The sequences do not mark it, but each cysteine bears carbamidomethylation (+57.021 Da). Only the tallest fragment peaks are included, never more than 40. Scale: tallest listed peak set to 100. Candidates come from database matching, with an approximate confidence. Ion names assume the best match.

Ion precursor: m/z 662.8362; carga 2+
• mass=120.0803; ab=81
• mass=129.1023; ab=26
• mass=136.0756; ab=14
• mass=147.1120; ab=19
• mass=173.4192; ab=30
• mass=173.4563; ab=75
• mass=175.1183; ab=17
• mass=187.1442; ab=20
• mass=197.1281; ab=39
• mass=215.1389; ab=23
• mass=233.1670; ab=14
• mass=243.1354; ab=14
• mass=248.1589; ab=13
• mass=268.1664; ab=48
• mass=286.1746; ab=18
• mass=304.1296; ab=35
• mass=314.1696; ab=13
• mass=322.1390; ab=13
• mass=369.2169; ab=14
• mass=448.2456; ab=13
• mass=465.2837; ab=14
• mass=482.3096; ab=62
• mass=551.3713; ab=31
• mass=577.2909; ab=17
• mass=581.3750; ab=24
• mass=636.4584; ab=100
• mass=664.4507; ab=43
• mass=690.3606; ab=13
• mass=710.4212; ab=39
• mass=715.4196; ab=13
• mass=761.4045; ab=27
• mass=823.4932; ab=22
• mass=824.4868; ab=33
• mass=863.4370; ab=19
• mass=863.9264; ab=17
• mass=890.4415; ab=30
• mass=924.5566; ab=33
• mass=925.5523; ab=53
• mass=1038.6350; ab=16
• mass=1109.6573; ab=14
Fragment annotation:
- 147.1120: y1
- 248.1589: y2
- 448.2456: y4
- 577.2909: y5
- 690.3606: y6
- 761.4045: y7
- 890.4415: y8
- 322.1390: b3
- 129.1023: y1-H2O
- 304.1296: b3-H2O
- 314.1696: internal LEA
- 120.0803: imm. F
Possible peptides:
* SSFLEAIEAETK 99%
Modifications: none | Precursor error: +1.5 ppm | Intensity explained: 26% | Backbone bonds with an ion: 8 of 11 | Source protein: Putative glycolate oxidase, subunit GlcD (glcD, D5REL4) | Measured neutral mass: 1323.658 Da
Likely also present: LTALTIEVPPLR [z=2] - y1 175.1183, b2 215.1389, b3 286.1746, y4 482.3096, y5 581.3750, y6 710.4212

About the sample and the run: Species of origin: Fusobacterium nucleatum subsp. nucleatum ATCC 23726. Recorded for this sample: strain: ATCC 23726. Proteins were subjected to digestion with trypsin. MS/MS on Orbitrap Fusion, fragmentation by HCD.